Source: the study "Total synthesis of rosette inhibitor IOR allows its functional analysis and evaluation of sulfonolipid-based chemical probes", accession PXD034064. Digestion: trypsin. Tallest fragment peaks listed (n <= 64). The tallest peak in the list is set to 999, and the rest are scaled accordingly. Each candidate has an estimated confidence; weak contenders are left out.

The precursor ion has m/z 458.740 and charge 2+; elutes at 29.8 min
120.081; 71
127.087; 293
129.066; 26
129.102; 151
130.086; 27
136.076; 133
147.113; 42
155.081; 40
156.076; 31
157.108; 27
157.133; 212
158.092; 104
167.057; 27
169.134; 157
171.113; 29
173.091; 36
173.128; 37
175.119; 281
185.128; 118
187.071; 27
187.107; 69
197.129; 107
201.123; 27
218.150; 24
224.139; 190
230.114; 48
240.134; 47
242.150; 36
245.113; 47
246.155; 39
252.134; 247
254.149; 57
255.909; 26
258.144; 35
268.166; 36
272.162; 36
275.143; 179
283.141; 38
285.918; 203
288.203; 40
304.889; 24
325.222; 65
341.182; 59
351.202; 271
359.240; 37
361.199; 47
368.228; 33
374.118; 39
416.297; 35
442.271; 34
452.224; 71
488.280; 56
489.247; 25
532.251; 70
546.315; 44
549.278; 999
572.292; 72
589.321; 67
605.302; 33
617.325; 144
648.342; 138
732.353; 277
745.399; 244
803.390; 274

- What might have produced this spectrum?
  * IADEELAR (secure)

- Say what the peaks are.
  175.119 y1 | 246.155 y2 | 359.240 y3 | 488.280 y4 | 617.325 y5 | 732.353 y6 | 803.390 y7 | 185.128 b2 | 157.108 y1-H2O | 158.092 y1-NH3 | 157.133 a2 | 272.162 a3 | 374.118 DEE internal

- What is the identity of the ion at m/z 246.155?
  The peak at m/z 246.155 is assigned to y2, which represents the last 2 residues (AR), charge 1+.

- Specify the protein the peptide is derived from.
  MINDY deubiquitinase domain-containing protein (PTSG_07482, F2UIU9, Salpingoeca rosetta), residues 473 to 480.

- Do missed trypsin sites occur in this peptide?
  None present.

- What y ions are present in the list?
  y1, y2, y3, y4, y5, y6 and y7.